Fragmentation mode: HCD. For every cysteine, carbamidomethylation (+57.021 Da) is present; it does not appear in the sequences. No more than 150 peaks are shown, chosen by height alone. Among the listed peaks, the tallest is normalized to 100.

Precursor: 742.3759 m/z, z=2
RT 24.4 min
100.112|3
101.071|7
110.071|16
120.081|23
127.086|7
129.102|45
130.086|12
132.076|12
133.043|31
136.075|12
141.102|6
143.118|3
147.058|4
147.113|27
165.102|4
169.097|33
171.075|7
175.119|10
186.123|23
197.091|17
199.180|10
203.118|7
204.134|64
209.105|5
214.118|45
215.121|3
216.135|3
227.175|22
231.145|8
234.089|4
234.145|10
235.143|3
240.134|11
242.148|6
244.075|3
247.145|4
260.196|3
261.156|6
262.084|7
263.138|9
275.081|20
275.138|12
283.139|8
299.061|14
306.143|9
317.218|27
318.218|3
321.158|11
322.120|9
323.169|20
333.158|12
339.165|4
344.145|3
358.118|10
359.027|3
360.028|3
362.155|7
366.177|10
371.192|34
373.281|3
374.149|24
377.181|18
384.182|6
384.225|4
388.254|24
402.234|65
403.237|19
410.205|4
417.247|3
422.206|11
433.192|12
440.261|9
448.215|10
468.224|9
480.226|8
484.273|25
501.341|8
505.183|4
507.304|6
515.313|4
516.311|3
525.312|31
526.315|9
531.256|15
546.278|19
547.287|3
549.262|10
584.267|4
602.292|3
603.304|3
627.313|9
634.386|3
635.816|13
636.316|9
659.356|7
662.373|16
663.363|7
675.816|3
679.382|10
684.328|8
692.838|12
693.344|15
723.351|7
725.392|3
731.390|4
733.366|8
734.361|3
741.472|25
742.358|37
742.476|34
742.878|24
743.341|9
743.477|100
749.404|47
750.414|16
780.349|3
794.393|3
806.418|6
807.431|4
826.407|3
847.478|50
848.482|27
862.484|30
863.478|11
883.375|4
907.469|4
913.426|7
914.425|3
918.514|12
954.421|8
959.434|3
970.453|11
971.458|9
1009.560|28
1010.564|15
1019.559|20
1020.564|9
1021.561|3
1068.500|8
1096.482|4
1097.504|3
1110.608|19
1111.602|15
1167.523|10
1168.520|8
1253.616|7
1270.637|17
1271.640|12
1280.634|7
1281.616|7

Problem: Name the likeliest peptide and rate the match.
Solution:
1. VNCTFISHHAIGK	high

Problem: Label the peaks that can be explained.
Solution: [(147.113, "y_1"), (204.134, "y_2"), (317.218, "y_3"), (388.254, "y_4"), (525.312, "y_5"), (662.373, "y_6"), (749.404, "y_7"), (862.484, "y_8"), (1009.560, "y_9"), (1110.608, "y_10"), (1270.637, "y_11"), (635.816, "y_11^2"), (692.838, "y_12^2"), (214.118, "b_2"), (374.149, "b_3"), (959.434, "b_8"), (480.226, "b_8^2"), (1096.482, "b_9"), (1167.523, "b_10"), (584.267, "b_10^2"), (1280.634, "b_11"), (129.102, "y_1-H2O"), (130.086, "y_1-NH3"), (731.390, "y_7-H2O"), (1253.616, "y_11-NH3"), (627.313, "y_11-NH3^2"), (684.328, "y_12-NH3^2"), (197.091, "b_2-NH3"), (186.123, "a_2"), (1068.500, "a_9"), (733.366, "p-H2O^2"), (242.148, "int(AIG)"), (344.145, "int(SHH-H2O)"), (362.155, "int(SHH)"), (433.192, "int(SHHA)"), (110.071, "immonium H"), (120.081, "immonium F"), (133.043, "immonium C(cam)"), (215.121, "b_2 iso1"), (318.218, "y_3 iso1"), (526.315, "y_5 iso1"), (636.316, "y_11^2 iso1"), (693.344, "y_12^2 iso1"), (750.414, "y_7 iso1"), (1010.564, "y_9 iso1"), (1111.602, "y_10 iso1"), (1168.520, "b_10 iso1"), (1271.640, "y_11 iso1")]

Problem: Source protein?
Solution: Microtubule-associated tumor suppressor 1 (MTUS1, Q9ULD2), residues 168 to 180.